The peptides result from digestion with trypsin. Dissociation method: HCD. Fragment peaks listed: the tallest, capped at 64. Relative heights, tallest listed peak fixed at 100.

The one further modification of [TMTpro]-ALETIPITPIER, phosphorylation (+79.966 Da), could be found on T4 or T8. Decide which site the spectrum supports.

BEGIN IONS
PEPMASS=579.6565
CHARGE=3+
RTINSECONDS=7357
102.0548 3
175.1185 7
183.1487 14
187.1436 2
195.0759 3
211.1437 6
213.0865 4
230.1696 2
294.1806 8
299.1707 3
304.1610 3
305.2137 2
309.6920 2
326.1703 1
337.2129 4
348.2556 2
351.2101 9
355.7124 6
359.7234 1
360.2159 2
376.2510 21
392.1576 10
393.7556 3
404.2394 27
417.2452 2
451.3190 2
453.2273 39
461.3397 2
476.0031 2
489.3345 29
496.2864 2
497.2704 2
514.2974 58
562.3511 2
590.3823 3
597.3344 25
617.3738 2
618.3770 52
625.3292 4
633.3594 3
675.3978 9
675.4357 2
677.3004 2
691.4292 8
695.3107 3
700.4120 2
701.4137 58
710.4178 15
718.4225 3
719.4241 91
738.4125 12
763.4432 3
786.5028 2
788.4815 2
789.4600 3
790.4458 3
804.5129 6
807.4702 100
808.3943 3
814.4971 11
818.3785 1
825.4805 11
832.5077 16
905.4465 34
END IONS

The site is T8: [TMTpro]-ALETIPIT[Phospho]PIER. A modification at T8 accounts for y7++ at 453.2273, b4 at 719.4241 and y7 at 905.4465, whereas one at T4 does not.

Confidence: near certain, 99%
Peak assignments:
m/z 102.0548: E immonium
m/z 175.1185: y1
m/z 183.1487: internal IP-CO
m/z 211.1437: internal IP
m/z 299.1707: y5-H3PO4++
m/z 304.1610: y2
m/z 305.2137: whole tag
m/z 348.2556: a1
m/z 355.7124: y6-H3PO4++
m/z 376.2510: b1
m/z 392.1576: internal PIT[Phospho]
m/z 404.2394: y7-H3PO4++
m/z 417.2452: y3
m/z 453.2273: y7++
m/z 461.3397: a2
m/z 489.3345: b2
m/z 496.2864: y4-H2O
m/z 497.2704: y4-NH3
m/z 514.2974: y4
m/z 590.3823: a3
m/z 597.3344: y5-H3PO4
m/z 618.3770: b3
m/z 677.3004: y5-H2O
m/z 691.4292: a4
m/z 695.3107: y5
m/z 701.4137: b4-H2O
m/z 710.4178: y6-H3PO4
m/z 719.4241: b4
m/z 804.5129: a5
m/z 807.4702: y7-H3PO4
m/z 808.3943: y6
m/z 814.4971: b5-H2O
m/z 832.5077: b5
m/z 905.4465: y7